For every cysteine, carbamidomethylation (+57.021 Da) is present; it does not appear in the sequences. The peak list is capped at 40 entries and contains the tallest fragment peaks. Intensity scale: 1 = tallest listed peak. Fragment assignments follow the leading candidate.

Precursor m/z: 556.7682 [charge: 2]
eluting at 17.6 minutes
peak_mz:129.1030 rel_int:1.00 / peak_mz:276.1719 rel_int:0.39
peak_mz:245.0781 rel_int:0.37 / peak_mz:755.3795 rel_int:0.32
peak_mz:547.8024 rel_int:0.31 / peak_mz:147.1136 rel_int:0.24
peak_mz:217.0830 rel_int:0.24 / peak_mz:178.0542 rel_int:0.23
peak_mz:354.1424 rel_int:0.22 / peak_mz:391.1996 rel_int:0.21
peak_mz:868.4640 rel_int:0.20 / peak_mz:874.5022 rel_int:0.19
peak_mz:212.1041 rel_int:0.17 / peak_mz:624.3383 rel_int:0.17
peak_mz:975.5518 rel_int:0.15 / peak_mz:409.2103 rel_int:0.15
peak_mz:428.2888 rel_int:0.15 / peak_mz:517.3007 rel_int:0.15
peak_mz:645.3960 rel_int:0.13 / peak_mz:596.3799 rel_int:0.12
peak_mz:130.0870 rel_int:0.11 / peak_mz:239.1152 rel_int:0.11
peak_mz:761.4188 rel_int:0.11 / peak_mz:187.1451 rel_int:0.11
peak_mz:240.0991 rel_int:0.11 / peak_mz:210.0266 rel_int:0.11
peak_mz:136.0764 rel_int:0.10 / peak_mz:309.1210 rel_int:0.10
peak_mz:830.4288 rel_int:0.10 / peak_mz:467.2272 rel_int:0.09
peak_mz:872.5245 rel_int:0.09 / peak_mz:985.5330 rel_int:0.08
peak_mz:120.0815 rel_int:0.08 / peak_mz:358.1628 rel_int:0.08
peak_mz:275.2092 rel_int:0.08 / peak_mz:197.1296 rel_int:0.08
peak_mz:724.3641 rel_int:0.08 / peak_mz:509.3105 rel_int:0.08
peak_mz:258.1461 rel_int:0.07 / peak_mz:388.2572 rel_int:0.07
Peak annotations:
147.1136 y1+
275.2092 y2+
509.3105 y4+
624.3383 y5+
755.3795 y6+
868.4640 y7+
245.0781 b2+
358.1628 b3+
129.1030 y1-H2O+
130.0870 y1-NH3+
217.0830 a2+
136.0764 Y immonium
Match: DELMDAYKK
Assignment confidence: 0.99
Modifications: none
Molecular formula: C48H77N11O17S
Intensity explained: 43%
Cleavages seen: 6 of 8
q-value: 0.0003
From protein: Small ribosomal subunit protein uS7 (rpsG, Q1Q142)
Position in protein: 123-131
Organism: Kuenenia stuttgartiensis
Residues whose order the peaks leave open: D1-E2, A6-Y7

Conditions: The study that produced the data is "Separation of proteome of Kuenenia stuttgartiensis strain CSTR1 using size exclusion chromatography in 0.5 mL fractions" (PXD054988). The sample comes from Candidatus Kuenenia stuttgartensis. Conditions of this sample: run type: fraction series; strain: CSTR1; material: cell extract; extract: size exclusion fraction F4 (0.5 mL); fraction: F4. Digested with trypsin. These are HCD spectra acquired on Orbitrap Fusion.